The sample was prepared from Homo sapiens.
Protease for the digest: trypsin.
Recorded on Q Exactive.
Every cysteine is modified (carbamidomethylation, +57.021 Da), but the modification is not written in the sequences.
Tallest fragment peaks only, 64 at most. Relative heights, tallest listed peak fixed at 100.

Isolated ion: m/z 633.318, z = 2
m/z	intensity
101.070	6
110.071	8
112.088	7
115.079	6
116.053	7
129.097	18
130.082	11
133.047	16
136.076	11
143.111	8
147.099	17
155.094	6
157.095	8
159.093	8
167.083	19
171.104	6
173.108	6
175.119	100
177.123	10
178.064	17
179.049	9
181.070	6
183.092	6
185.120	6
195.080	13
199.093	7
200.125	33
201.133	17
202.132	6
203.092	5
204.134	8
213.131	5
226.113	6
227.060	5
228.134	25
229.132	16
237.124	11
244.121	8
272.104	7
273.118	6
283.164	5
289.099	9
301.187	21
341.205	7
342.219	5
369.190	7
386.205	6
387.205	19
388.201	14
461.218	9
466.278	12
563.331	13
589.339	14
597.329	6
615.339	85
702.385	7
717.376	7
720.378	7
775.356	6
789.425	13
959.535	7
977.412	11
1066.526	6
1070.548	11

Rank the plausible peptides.
AQYNPEPPPPR
Confidence in the match: confident
Other possibilities: none in contention

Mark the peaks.
175.12 → y1
466.28 → y4
563.33 → y5
789.43 → y7
1066.53 → y9
101.07 → imm Q
112.09 → imm R-NH3
136.08 → imm Y

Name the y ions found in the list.
y1, y4, y5, y7 and y9.

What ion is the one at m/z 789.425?
The ion y7 gives the peak at m/z 789.425; it corresponds to the last 7 residues (PEPPPPR), charge 1+.